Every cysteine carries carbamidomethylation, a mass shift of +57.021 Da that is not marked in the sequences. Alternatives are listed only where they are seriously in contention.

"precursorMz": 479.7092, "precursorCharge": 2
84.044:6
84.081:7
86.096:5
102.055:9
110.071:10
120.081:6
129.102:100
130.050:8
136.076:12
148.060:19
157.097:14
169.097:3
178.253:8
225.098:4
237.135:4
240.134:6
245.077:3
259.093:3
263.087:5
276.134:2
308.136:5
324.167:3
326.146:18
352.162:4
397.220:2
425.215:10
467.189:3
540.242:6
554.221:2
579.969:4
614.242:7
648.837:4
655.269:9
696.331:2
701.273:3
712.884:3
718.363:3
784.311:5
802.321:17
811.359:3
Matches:
#1 GVTSHVDDE	99%
Molecular formula: C38H59N11O18; Error: -0.1 ppm; Explained intensity: 77%; Backbone bonds with an ion: 5 of 8; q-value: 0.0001; Protein match: U3 small nucleolar ribonucleoprotein protein IMP4 (IMP4, Q96G21); Organism: Homo sapiens
Matched peaks:
84.044:6 immonium E-H2O
84.081:7 unknown
86.096:5 unknown
102.055:9 immonium E
110.071:10 immonium H
120.081:6 unknown
129.102:100 a2+
130.050:8 y1-H2O+
136.076:12 unknown
148.060:19 y1+
157.097:14 b2+
169.097:3 unknown
178.253:8 unknown
225.098:4 int. SH
237.135:4 int. HV
240.134:6 b3-H2O+
245.077:3 y2-H2O+
259.093:3 unknown
263.087:5 y2+
276.134:2 unknown
308.136:5 int. TSH-H2O
324.167:3 int. SHV
326.146:18 int. TSH
352.162:4 int. HVD
397.220:2 unknown
425.215:10 int. VTSH
467.189:3 int. HVDD
540.242:6 unknown
554.221:2 unknown
579.969:4 unknown
614.242:7 y5+
648.837:4 unknown
655.269:9 unknown
696.331:2 b7+
701.273:3 y6+
712.884:3 unknown
718.363:3 unknown
784.311:5 y7-H2O+
802.321:17 y7+
811.359:3 b8+

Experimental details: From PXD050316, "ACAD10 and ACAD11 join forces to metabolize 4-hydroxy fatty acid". Source species: Homo sapiens. Recorded for this sample: material: cell lysate affinity pull-down; extract: anti-HA pull-down. Cleaved with Glu-C. Peptides were fragmented with HCD and the spectra were recorded on Orbitrap Fusion Lumos.